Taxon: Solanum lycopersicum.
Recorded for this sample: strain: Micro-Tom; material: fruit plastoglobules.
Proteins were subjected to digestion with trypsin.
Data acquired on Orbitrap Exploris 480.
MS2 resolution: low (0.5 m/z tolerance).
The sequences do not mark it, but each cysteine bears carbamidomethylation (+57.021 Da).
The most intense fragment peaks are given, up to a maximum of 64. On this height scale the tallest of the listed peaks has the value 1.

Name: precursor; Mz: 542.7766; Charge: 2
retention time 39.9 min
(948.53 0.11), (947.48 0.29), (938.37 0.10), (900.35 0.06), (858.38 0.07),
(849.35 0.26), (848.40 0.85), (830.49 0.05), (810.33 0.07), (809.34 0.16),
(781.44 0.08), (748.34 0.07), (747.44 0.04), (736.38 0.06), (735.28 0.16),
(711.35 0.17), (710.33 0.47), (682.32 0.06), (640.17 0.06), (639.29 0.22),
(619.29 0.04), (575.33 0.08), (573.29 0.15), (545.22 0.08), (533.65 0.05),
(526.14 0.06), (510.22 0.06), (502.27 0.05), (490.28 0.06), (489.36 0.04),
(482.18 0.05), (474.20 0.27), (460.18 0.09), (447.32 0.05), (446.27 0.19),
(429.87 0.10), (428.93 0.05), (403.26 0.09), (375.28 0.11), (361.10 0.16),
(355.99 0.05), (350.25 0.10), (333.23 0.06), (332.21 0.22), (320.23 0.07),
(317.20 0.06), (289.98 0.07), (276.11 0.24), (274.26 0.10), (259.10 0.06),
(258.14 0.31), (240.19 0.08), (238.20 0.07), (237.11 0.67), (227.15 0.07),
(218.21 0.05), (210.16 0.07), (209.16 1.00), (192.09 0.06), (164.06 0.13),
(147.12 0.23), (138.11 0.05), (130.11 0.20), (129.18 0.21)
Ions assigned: y1-H2O = 129.18; y1 = 147.12; a2 = 209.16; b2 = 237.11; y2-H2O = 258.14; y2 = 276.11; b3-H2O = 332.21; b3 = 350.25; y3 = 375.28; y4 = 446.27; y4 M+1 = 447.32; y8²⁺ = 474.20; b4 = 510.22; y5 = 575.33; b5 = 639.29; b5 M+1 = 640.17; a6 = 682.32; b6 = 710.33; b6 M+1 = 711.35; y6 = 735.28; y6 M+1 = 736.38; a7 = 781.44; b7 = 809.34; b7 M+1 = 810.33; y7-H2O = 830.49; y7 = 848.40; y7 M+1 = 849.35; b8 = 938.37; y8 = 947.48; y8 M+1 = 948.53
First choice: HVLCEAVEK
Estimated confidence: 99%
Precursor error: +0.3 ppm | Share of listed intensity explained: 73% | Bonds covered: 8 of 8 | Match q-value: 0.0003 | Species: Solanum lycopersicum | Measured neutral mass: 1083.539 Da